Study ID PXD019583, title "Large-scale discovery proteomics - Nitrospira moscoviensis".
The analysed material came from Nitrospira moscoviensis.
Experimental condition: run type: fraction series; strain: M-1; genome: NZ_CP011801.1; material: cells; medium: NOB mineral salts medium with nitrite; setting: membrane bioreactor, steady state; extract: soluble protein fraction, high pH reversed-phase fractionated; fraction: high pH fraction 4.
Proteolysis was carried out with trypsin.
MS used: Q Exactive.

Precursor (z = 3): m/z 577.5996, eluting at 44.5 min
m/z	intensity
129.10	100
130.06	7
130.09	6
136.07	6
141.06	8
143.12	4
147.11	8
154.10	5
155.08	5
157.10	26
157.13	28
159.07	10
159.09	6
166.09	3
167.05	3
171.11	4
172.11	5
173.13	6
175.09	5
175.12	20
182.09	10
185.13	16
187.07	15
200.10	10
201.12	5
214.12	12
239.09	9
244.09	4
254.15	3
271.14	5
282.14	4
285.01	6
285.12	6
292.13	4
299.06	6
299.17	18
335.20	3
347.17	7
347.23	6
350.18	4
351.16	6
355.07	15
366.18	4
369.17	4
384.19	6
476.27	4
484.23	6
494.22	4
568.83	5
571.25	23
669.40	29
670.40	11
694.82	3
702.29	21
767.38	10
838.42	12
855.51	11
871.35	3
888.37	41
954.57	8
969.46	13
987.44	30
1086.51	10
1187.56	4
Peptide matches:
* GVGEGGSTVVWMSHGDR, almost certain, 99%
Mods: none
Chemical formula: C72H111N23O25S
Calculated monoisotopic mass: 1729.7842 Da
Error: -4.2 ppm
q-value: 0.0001
Organism: Nitrospira moscoviensis
Neutral mass: 1729.777 Da
Peak identities:
* 129.10 = a2
* 888.37 = y7
* 987.44 = y8
* 157.10 = b2
* 571.25 = y5
* 702.29 = y6
* 175.12 = y1
* 187.07 = internal GE
* 214.12 = b3
* 159.07 = internal GE-CO
* 1086.51 = y9
* 347.17 = y3
* 159.09 = Imm-W
* 173.13 = internal TV-CO
* 484.23 = y4
* 201.12 = internal TV
* 1187.56 = y10
* 494.22 = y8++
* 244.09 = internal GEG
* 871.35 = y7-NH3
* 694.82 = y13++